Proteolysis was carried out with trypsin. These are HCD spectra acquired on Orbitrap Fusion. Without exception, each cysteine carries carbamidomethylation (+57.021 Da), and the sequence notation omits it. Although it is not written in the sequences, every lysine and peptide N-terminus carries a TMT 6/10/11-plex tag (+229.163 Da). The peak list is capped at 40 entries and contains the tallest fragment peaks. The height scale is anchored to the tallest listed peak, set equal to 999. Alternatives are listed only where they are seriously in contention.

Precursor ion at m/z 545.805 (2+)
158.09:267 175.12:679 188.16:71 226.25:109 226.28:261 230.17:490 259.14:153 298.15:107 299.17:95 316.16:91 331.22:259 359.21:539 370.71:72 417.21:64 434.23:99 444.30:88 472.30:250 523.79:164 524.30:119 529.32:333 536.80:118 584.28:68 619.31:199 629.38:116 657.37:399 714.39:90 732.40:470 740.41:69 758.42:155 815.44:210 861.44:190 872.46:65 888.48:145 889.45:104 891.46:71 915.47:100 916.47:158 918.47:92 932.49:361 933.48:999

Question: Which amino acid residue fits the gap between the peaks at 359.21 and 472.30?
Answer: Gap 113.09: leucine or isoleucine (L/I), residue mass 113.08.

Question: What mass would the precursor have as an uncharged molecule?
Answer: By the relation M = (m/z − 1.00728) × 2, M is 1089.595 Da.

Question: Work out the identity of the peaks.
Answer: 158.09 y_1-NH3, 175.12 y_1, 230.17 intact tag, 259.14 y_2-NH3, 316.16 y_3-NH3, 331.22 a_1, 359.21 b_1, 417.21 y_4-NH3, 434.23 y_4, 444.30 a_2, 472.30 b_2, 529.32 b_3, 536.80 prec-H2O++, 619.31 y_6, 629.38 a_4, 657.37 b_4, 714.39 y_7-H2O, 732.40 y_7, 740.41 b_5-H2O, 758.42 b_5, 815.44 b_6

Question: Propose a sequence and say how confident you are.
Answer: ELGQTGTR, probability 99%

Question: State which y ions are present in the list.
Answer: y1, y4, y6 and y7.

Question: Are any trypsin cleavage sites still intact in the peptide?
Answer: No site was missed.

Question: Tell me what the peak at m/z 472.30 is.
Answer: The identity of the m/z 472.30 peak is b_2: the first 2 residues (EL), charge 1+.